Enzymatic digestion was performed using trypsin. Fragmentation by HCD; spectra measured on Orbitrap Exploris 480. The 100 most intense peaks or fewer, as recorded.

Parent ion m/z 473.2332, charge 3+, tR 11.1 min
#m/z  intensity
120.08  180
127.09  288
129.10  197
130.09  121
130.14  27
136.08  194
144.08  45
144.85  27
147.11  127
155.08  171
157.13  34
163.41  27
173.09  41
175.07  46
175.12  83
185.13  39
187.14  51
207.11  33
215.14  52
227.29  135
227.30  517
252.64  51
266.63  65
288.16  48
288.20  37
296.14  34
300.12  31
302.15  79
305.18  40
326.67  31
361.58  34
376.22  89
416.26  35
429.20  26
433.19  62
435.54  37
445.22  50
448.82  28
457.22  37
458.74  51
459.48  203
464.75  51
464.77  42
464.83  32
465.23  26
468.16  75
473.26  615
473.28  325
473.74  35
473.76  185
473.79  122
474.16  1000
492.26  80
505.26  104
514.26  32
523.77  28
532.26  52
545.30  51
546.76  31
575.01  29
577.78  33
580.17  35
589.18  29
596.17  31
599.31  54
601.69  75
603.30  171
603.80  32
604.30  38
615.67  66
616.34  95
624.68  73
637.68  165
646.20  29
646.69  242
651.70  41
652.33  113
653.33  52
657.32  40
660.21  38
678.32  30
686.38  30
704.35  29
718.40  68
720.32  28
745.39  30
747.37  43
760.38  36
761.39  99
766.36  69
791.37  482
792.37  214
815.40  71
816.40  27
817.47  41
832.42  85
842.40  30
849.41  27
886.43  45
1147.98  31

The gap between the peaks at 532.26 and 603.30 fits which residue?
The difference is 71.04, which corresponds to alanine (A), residue mass 71.04.

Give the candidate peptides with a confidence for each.
ASHHVAYFEASAK
Chance of being right: 0.99
Not ruled out: none in contention

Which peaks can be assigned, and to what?
y1	147.11
y3	305.18
y4	376.22
y5	505.26
y6	652.33
y6^2	326.67
y7	815.40
y8	886.43
b3	296.14
b4	433.19
b5	532.26
b5^2	266.63
b6	603.30
b6^2	302.15
b7	766.36
b8^2	457.22
y1-H2O	129.10
y1-NH3	130.09
y3-NH3	288.16
imm(F)	120.08
imm(Y)	136.08
b6 M+1	604.30
y6 M+1	653.33
y7 M+1	816.40

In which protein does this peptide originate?
Ras-related protein R-Ras (RRAS, P10301), residues 162 to 174.

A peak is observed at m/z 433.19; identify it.
m/z 433.19, ion b4, the first 4 residues (ASHH), charge 1+.

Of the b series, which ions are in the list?
b3, b4, b5, b6, b7 and b8.

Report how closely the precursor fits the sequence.
Calc. m/z 473.2335, error -0.6 ppm.